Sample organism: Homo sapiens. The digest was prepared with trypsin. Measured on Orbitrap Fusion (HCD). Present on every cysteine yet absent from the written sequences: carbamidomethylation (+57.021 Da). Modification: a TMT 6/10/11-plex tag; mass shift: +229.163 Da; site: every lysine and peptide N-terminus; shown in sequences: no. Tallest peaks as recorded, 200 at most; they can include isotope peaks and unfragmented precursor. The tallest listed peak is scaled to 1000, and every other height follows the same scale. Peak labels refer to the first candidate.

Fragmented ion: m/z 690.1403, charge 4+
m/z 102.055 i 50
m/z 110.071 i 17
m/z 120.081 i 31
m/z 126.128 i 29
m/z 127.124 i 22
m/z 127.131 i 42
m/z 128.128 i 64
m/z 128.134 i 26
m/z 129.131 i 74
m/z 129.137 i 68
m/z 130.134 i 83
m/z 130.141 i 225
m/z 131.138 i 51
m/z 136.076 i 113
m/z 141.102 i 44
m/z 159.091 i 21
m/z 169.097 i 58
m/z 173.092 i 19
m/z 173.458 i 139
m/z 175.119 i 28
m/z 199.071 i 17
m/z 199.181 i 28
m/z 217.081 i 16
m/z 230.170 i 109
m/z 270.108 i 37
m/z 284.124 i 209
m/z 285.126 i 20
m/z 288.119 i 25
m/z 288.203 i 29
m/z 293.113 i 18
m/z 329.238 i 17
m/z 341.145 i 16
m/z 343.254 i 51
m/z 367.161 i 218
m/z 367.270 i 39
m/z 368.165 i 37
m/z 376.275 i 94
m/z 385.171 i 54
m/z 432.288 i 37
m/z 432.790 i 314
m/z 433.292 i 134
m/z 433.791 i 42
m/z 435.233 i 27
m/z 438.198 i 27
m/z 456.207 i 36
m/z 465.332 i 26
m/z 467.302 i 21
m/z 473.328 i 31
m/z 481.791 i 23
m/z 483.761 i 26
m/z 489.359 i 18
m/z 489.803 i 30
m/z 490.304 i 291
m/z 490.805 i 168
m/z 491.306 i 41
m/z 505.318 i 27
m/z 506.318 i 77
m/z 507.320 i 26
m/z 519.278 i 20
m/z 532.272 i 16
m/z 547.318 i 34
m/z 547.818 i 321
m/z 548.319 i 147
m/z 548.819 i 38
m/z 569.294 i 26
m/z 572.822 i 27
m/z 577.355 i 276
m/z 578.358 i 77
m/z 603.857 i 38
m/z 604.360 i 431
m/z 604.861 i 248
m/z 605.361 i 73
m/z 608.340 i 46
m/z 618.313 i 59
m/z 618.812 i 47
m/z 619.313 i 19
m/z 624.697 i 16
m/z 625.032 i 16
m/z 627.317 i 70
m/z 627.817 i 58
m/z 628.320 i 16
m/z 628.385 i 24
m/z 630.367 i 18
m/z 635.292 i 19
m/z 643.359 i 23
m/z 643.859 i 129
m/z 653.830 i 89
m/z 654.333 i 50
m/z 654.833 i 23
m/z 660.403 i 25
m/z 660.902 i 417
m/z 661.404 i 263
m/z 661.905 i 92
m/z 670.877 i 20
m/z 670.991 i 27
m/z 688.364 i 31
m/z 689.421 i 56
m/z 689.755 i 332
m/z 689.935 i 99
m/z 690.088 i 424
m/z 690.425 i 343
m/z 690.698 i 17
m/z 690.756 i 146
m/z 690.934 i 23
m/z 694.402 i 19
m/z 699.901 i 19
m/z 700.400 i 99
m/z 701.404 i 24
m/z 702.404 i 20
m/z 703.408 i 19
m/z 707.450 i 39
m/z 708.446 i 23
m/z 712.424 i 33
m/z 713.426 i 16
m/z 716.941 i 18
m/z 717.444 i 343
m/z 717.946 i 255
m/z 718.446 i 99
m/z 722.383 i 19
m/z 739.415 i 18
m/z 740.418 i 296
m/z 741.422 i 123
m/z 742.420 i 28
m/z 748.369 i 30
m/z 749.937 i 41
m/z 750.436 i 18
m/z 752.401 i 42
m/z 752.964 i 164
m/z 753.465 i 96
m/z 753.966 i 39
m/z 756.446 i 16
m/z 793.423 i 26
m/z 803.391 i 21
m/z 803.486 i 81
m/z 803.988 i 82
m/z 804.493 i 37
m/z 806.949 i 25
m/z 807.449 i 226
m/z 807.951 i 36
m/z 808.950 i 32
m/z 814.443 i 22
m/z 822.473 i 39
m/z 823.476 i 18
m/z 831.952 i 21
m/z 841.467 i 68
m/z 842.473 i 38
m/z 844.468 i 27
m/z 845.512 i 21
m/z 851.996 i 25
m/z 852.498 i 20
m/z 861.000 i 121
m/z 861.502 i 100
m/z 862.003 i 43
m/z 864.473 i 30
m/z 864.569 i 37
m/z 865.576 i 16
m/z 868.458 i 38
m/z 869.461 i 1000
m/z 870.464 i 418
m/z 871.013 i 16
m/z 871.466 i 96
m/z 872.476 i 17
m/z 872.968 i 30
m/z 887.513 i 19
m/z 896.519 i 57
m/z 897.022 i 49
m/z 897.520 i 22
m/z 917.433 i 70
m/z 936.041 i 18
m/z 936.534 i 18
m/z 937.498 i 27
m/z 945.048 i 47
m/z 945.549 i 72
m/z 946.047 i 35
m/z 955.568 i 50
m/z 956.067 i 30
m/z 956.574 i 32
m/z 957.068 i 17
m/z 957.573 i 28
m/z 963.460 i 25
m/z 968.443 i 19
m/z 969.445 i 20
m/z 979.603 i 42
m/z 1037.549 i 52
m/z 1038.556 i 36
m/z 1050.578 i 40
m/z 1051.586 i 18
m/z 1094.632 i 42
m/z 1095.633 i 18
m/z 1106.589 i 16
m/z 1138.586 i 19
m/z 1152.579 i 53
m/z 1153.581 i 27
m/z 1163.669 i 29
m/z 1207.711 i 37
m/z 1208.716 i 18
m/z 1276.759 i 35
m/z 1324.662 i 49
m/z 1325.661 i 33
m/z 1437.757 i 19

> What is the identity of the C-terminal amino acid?
Lysine, K.

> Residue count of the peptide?
Its length is 18 residues.

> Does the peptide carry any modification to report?
Yes, report deamidation on N15.

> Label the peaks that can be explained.
ion	m/z
y1	376.275
y2 2+	367.270
y3	864.569
y3 2+	432.790
y4	979.603
y4 2+	490.304
y5	1094.632
y5 2+	547.818
y6	1207.711
y6 2+	604.360
y7 2+	660.902
y8 2+	717.444
y9 2+	752.964
y10 2+	803.486
y11 2+	861.000
y12 2+	896.519
y13 2+	945.048
y13 3+	630.367
b1	343.254
b2	506.318
b3	577.355
b4	740.418
b5	869.461
b7	1037.549
b8	1152.579
b10	1324.662
b11	1437.757
y4-NH3 2+	481.791
y11-H2O 2+	851.996
y12-H2O 2+	887.513
y13-H2O 2+	936.041
a4	712.424
a5	841.467
PA-CO internal	141.102
PA internal	169.097
TA internal	173.092
DT-H2O internal	199.071
DT internal	217.081
ADT-H2O internal	270.108
PAD internal	284.124
ADT internal	288.119
YE internal	293.113
PADT internal	385.171
PADTA internal	456.207
PADTAL internal	569.294
imm E	102.055
imm Y	136.076
whole tag	230.170
tag reporter	126.128
tag reporter	127.124
tag reporter	127.131
tag reporter	128.128
tag reporter	128.134
tag reporter	129.131
tag reporter	129.137
tag reporter	130.134
tag reporter	130.141
tag reporter	131.138
PAD internal isotope	285.126
y3 2+ isotope	433.292
y3 2+ 2nd isotope	433.791
y4 2+ isotope	490.805
y4 2+ 2nd isotope	491.306
b2 isotope	507.320
y5 2+ isotope	548.319
y5 2+ 2nd isotope	548.819
b3 isotope	578.358
y6 2+ isotope	604.861
y6 2+ 2nd isotope	605.361
y7 2+ isotope	661.404
y7 2+ 2nd isotope	661.905
a4 isotope	713.426
y8 2+ isotope	717.946
y8 2+ 2nd isotope	718.446
b4 isotope	741.422
b4 2nd isotope	742.420
y9 2+ isotope	753.465
y9 2+ 2nd isotope	753.966
y10 2+ isotope	803.988
y10 2+ 2nd isotope	804.493
a5 isotope	842.473
y11-H2O 2+ isotope	852.498
y11 2+ isotope	861.502
y11 2+ 2nd isotope	862.003
y3 isotope	865.576
b5 isotope	870.464
b5 2nd isotope	871.466
b5 3rd isotope	872.476
y12 2+ isotope	897.022
y12 2+ 2nd isotope	897.520
y13 2+ isotope	945.549
y13 2+ 2nd isotope	946.047
b7 isotope	1038.556
y5 isotope	1095.633
b8 isotope	1153.581
y6 isotope	1208.716
b10 isotope	1325.661

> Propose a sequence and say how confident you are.
LYAYEPADTALLLDN[+0.9840]MKK (very high, 99%)

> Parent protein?
Anterior gradient protein 2 homolog (AGR2, O95994), residues 149 to 166.